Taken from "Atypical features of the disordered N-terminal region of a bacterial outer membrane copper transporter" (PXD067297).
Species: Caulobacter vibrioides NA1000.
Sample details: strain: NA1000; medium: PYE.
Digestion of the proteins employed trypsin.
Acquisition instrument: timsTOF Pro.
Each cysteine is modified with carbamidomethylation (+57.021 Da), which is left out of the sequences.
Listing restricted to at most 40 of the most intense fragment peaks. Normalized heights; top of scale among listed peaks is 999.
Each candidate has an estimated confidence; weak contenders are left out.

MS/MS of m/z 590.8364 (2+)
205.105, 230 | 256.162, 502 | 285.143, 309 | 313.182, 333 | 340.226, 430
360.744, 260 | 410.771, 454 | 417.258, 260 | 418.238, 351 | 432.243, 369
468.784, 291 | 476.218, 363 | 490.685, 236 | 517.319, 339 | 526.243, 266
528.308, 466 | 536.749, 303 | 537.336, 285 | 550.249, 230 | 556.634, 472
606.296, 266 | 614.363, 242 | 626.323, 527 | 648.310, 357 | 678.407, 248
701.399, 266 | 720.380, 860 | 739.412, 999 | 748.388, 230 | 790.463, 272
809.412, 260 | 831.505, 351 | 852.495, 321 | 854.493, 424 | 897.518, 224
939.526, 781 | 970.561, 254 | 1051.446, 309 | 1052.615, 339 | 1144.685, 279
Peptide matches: {"GAISLLNDLHK": "99%"}
Modifications: none | Molecular formula: C52H89N15O16 | Theoretical neutral mass: 1179.6612 Da | Mass error: -2.5 ppm | Share of listed intensity explained: 26% | Protein's organism: Caulobacter vibrioides | Stretches of unproven order: G1-A2, N7-L9, H10-K11
Fragment matches: 418.238 y7-NH3(2+) | 537.336 b6-H2O | 626.323 y5 | 739.412 y6 | 852.495 y7 | 897.518 b9 | 939.526 y8 | 1052.615 y9